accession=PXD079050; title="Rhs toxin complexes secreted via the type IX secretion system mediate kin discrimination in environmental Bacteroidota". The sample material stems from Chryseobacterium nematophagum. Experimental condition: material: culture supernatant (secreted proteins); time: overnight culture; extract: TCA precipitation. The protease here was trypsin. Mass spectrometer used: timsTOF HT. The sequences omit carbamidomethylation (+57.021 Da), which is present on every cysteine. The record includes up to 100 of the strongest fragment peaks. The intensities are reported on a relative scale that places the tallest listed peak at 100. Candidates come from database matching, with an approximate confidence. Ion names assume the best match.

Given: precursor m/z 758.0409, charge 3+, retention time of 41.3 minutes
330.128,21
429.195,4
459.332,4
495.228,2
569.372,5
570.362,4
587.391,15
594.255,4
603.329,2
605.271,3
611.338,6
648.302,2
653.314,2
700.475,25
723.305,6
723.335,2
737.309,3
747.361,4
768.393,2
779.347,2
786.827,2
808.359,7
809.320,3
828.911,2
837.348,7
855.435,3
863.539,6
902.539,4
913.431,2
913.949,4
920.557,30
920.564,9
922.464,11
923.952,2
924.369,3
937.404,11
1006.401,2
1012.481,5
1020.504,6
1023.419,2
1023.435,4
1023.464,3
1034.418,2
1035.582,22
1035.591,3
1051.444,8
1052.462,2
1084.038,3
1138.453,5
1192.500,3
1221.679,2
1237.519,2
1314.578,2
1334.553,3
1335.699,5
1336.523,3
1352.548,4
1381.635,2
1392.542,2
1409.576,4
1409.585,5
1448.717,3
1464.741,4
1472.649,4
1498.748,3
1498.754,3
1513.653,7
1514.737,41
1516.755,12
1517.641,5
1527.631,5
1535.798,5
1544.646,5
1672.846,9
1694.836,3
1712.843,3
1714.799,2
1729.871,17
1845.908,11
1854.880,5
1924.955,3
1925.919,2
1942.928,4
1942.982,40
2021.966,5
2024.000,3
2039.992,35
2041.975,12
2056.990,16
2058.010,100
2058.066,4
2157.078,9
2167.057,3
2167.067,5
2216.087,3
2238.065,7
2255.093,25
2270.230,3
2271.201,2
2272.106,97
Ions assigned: b3 (330.128), b4 (429.195), y4 (459.332), y5-17 (570.362), y5 (587.391), y10^2+ (611.338), y6 (700.475), b7 (737.309), y13^2+ (768.393), b14^2+ (786.827), b8 (808.359), y7 (863.539), y16-17^2+ (913.949), y8 (920.557), y16^2+ (922.464), b9 (937.404), y18-18^2+ (1020.504), b10-17 (1034.418), y9 (1035.582), b10 (1051.444), y10 (1221.679), b11 (1237.519), b12-18 (1334.553), y11 (1335.699), b12 (1352.548), b13-17 (1392.542), b13 (1409.576), y12 (1464.741), y13 (1535.798), y14 (1672.846), y15-17 (1712.843), y15 (1729.871), y17-18 (1924.955), y17-17 (1925.919), y17 (1942.982), y18-18 (2039.992), y18 (2058.010), y19 (2157.078), p (2272.106)
Interpretation: DVDVNGHAENWDGYLQAIKK [0.99]
Mods: none
Chemical formula: C100H150N28O33
Calculated mass: 2271.0920 Da
Source protein: Sulfatase (D1632_07005, A0A3M7LBF3)
Residues: 196-215
Measured neutral mass: 2271.101 Da
Residues whose order the peaks leave open: A17-K20